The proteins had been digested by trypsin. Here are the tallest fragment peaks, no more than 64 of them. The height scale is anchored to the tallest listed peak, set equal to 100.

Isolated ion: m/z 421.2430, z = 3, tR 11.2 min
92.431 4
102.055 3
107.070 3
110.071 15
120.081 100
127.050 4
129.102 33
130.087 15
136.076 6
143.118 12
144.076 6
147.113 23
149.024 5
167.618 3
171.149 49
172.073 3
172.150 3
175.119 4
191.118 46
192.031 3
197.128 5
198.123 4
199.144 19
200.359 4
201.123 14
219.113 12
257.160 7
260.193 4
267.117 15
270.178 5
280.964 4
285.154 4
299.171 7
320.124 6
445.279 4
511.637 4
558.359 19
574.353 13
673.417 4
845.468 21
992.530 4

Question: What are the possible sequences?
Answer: VVAFGDVGELKK
Conf.: near certain, 99%

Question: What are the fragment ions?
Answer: 102.055: immonium E | 120.081: immonium F | 129.102: y1-H2O | 130.087: y1-NH3 | 147.113: y1 | 171.149: a2 | 191.118: internal AF-CO | 199.144: b2 | 219.113: internal AF | 270.178: b3 | 320.124: internal FGD | 574.353: y5 | 673.417: y6 | 845.468: y8 | 992.530: y9